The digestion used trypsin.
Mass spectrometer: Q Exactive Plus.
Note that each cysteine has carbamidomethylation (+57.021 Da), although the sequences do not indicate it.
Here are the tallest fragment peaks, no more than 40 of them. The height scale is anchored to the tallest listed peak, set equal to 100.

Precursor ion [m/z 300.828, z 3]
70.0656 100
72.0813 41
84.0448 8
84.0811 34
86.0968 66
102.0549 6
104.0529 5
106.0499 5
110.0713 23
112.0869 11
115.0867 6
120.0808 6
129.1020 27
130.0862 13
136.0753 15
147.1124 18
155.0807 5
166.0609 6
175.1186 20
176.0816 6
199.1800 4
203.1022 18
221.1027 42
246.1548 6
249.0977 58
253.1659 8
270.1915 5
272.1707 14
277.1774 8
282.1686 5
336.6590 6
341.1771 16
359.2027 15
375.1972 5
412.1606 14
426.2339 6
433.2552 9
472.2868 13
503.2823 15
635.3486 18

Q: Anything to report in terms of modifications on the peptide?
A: None.

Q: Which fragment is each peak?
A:
70.0656,immonium P
84.0448,immonium Q-NH3
86.0968,immonium L/I
106.0499,y1+
110.0713,immonium H
112.0869,immonium R-NH3
136.0753,immonium Y
203.1022,y2+
249.0977,b2-NH3+
270.1915,int LR
341.1771,b5-NH3++
359.2027,y3+
412.1606,b3-NH3+
433.2552,int YLR
472.2868,y4+
635.3486,y5+

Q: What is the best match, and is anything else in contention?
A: QHYLRPS 0.99